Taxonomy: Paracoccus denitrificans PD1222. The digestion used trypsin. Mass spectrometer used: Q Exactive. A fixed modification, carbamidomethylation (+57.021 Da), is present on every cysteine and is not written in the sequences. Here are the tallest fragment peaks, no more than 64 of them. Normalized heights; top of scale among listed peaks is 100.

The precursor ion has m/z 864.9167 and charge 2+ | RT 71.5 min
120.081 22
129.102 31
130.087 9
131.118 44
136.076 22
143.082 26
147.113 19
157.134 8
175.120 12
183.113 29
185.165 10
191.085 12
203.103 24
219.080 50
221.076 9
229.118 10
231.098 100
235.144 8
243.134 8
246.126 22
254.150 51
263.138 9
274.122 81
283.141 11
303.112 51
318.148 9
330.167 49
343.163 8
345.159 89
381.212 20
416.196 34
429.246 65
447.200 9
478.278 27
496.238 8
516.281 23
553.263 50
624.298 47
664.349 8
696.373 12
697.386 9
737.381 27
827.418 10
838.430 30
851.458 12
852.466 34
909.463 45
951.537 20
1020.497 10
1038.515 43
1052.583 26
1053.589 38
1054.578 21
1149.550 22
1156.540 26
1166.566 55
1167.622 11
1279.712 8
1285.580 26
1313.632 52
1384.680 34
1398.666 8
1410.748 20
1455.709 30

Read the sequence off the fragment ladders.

The uncharged mass of the precursor at m/z 864.9167 (2+) is 1727.819 Da.

Stepping through the y ions from the C-terminus, beginning from water plus a proton (19.018):
y1 147.113: +128.095 = K
y3 381.212: +234.099 = maybe A + Y, or F + S, or H + P; order not shown
y4 496.238: +115.026 = D
y5 553.263: +57.025 = G
y6 624.298: +71.035 = A
y7 737.381: +113.083 = L/I
y8 838.430: +101.049 = T
y9 909.463: +71.033 = A
y10 1038.515: +129.052 = E
y11 1166.566: +128.051 = Q
y12 1313.632: +147.066 = F
y13 1384.680: +71.048 = A
y14 1455.709: +71.029 = A
Remainder from the last y ion to MH+: 273.12 = maybe C(+57.02) + L/I, or S + W; order not shown

b series, reading in from the N-terminus, initial value a proton (1.007):
b2 274.122: +273.115 = maybe C(+57.02) + L/I, or S + W; order not shown
b3 345.159: +71.037 = A
b4 416.196: +71.037 = A

Result: [273.115]AAFQEATLAGD[234.099]K, incomplete where a mass is shown. L stands for leucine or isoleucine, which have the same mass.

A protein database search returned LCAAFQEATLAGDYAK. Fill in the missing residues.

LC[Carbamidomethyl] weighs 273.115, for the gap of 273.115.
YA weighs 234.100, for the gap of 234.099.
Whole peptide: calculated 1727.819 Da, measured 1727.819.

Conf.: 99%
Peaks accounted for: 147.11 y(1)+; 381.21 y(3)+; 496.24 y(4)+; 553.26 y(5)+; 624.30 y(6)+; 737.38 y(7)+; 838.43 y(8)+; 909.46 y(9)+; 1038.52 y(10)+; 1166.57 y(11)+; 1313.63 y(12)+; 1384.68 y(13)+; 1455.71 y(14)+; 274.12 b(2)+; 345.16 b(3)+; 416.20 b(4)+; 129.10 y(1)-H2O+; 130.09 y(1)-NH3+; 1020.50 y(10)-H2O+; 1149.55 y(11)-NH3+; 246.13 a(2)+; 143.08 int(AA); 303.11 int(CAA); 120.08 immonium F; 136.08 immonium Y